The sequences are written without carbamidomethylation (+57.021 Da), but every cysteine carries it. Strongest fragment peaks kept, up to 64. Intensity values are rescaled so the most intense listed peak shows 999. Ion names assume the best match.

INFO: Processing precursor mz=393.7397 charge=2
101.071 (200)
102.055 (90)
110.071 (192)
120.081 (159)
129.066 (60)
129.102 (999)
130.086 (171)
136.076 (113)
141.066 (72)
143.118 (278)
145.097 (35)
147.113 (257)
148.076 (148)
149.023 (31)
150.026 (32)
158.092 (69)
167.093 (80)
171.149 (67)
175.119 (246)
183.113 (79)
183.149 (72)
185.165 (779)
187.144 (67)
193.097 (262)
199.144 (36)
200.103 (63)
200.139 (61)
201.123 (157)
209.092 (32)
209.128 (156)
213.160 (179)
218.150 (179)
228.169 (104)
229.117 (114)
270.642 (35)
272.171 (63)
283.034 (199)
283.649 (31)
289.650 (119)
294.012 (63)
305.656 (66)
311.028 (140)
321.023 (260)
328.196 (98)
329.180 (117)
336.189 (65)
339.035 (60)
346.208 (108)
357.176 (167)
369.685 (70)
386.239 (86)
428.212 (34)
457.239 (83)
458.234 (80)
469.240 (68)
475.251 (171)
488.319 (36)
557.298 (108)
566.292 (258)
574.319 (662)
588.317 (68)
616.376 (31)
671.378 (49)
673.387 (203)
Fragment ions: imm(Q) 101.071, imm(E) 102.055, y1-H2O 129.102, y1-NH3 130.086, y1 147.113, a2 185.165, y2-H2O 200.139, y2-NH3 201.123, b2 213.160, y2 218.150, y6-H2O++ 328.196, y3-NH3 329.180, y3 346.208, int VEQ 357.176, int VEQA 428.212, y4-H2O 457.239, y4 475.251, y5-NH3 557.298, y5 574.319, y6 673.387
Sequence: LVVEQAK (99%)
Mods: none
Chemical formula: C35H63N9O11
Monoisotopic mass: 785.4647 Da
Bonds covered: 6 of 6
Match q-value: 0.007
Precursor neutral mass: 785.465 Da
Stretches of unproven order: none

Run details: Proteolytic enzyme: trypsin. Spectra from Q Exactive, fragmentation method HCD.